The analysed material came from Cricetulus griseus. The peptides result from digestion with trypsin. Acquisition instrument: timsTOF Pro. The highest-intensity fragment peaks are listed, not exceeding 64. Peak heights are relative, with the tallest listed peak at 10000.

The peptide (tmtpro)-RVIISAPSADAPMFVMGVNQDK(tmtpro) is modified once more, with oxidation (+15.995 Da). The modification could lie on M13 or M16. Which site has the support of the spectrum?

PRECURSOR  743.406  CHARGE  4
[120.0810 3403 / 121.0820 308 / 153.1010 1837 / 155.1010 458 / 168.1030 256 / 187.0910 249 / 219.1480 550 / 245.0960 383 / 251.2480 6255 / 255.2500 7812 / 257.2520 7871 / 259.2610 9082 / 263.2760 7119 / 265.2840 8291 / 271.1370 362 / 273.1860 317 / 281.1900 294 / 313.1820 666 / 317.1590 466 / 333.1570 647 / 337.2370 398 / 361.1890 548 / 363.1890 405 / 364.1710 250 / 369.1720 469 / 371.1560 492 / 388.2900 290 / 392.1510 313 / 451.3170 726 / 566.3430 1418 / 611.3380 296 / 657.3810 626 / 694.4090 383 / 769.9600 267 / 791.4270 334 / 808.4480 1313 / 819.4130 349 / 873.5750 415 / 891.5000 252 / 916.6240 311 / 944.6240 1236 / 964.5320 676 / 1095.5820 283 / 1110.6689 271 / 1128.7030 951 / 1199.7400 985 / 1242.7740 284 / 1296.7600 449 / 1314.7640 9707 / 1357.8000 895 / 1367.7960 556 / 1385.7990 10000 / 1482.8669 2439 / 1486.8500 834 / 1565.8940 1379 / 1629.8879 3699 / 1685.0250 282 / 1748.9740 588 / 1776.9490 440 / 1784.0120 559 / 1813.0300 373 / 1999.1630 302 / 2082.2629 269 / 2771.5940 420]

For y7 at 1095.5820, b13 at 1629.8879 and b14 at 1776.9490, M13 gives a match and placement on M16 gives none. The modification is assigned to M13: (tmtpro)-RVIISAPSADAPM(ox)FVMGVNQDK(tmtpro).

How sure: high
Annotated peaks: 451.3170 (y1) | 566.3430 (y2) | 694.4090 (y3) | 808.4480 (y4) | 964.5320 (y6) | 1095.5820 (y7) | 337.2370 (b3^2) | 873.5750 (b5) | 944.6240 (b6) | 1128.7030 (b8) | 1199.7400 (b9) | 1314.7640 (b10) | 1385.7990 (b11) | 1482.8669 (b12) | 1629.8879 (b13) | 1776.9490 (b14) | 791.4270 (y4-NH3) | 1296.7600 (b10-H2O) | 1367.7960 (b11-H2O) | 1565.8940 (b13-CH4SO) | 916.6240 (a6) | 1357.8000 (a11) | 1748.9740 (a14) | 271.1370 (GVN internal) | 371.1560 (PSAD internal) | 120.0810 (F immonium)